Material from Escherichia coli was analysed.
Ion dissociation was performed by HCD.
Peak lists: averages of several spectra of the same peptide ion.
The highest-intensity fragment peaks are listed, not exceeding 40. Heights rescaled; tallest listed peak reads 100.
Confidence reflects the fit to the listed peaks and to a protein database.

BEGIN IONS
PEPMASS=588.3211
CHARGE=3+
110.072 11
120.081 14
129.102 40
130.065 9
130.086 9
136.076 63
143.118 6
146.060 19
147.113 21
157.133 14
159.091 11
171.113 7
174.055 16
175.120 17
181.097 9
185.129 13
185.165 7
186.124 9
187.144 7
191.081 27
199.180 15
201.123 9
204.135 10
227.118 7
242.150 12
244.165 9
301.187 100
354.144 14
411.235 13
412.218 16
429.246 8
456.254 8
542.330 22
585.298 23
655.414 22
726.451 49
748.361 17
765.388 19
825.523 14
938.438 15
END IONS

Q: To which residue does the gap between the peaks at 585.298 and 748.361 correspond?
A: The gap equals 163.063 and corresponds to tyrosine (Y), which has a residue mass of 163.063.

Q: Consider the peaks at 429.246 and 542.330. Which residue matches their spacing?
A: Between the peaks lies a gap of 113.084, matching leucine or isoleucine (L/I), for which the residue mass is 113.084.

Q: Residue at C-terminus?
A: Lysine (K)

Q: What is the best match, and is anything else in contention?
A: GKGNVEYW[+3.9949]VALIQPGK
Assignment confidence: very strong, 99%

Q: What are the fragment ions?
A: 129.102 is y1-H2O, 130.086 is y1-NH3, 136.076 is immonium Y, 143.118 is int(VA-CO), 147.113 is y1, 157.133 is int(AL-CO), 159.091 is immonium W, 171.113 is int(VA), 185.129 is int(AL), 186.124 is b2, 204.135 is y2, 242.150 is int(IQ), 301.187 is y3, 354.144 is int(YW[+3.9949]), 411.235 is y4-H2O, 412.218 is y4-NH3, 429.246 is y4, 456.254 is b5, 542.330 is y5, 585.298 is b6, 655.414 is y6, 726.451 is y7, 748.361 is b7, 825.523 is y8, 938.438 is b8

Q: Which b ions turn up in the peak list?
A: b2, b5, b6, b7 and b8.

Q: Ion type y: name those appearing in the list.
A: y1, y2, y3, y4, y5, y6, y7 and y8.

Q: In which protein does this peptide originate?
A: Large ribosomal subunit protein uL16 (rplP, P0ADY7), residues 85 to 100.